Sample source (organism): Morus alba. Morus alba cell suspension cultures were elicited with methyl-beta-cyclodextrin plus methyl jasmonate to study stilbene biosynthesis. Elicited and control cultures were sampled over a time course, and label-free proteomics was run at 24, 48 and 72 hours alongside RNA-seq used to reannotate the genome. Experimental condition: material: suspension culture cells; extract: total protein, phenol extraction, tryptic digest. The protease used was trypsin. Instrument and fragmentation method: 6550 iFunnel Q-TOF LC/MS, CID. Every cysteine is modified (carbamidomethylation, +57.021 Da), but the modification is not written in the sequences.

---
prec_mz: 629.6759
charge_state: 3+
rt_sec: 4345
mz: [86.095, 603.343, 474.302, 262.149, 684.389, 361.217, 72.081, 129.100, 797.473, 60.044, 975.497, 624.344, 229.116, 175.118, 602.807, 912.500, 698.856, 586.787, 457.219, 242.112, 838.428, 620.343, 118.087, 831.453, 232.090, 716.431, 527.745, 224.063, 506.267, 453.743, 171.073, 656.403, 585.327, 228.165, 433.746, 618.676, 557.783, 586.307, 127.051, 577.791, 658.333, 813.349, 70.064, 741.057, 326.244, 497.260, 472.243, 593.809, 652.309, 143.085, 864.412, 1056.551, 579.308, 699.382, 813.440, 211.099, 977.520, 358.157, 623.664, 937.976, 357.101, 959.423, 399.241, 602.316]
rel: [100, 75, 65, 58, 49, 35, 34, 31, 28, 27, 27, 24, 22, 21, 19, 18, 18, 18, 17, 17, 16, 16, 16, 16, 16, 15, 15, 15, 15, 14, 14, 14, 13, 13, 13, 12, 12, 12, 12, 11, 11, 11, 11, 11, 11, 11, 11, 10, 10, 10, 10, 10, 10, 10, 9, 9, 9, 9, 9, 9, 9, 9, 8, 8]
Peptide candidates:
1) VKDELVLDGSDIELVSR 99%
Modifications: none | Elemental formula: C81H139N21O30 | Theoretical neutral mass: 1885.9997 Da | Matched intensity: 57% | Bonds covered: 12 of 16 | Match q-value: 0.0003
Interpreted peaks: 175.12 y1, 262.15 y2, 361.22 y3, 474.30 y4, 603.34 y5, 716.43 y6, 831.45 y7, 975.50 y9, 602.32 y11^2, 472.24 b4, 585.33 b5, 684.39 b6, 797.47 b7, 399.24 b7^2, 912.50 b8, 1056.55 b10, 813.44 b15^2, 699.38 y13-H2O^2, 623.66 parent-H2O^3, 229.12 LD internal, 326.24 LVL internal, 358.16 DEL internal, 60.04 imm. S, 72.08 imm. V, 86.10 imm. L/I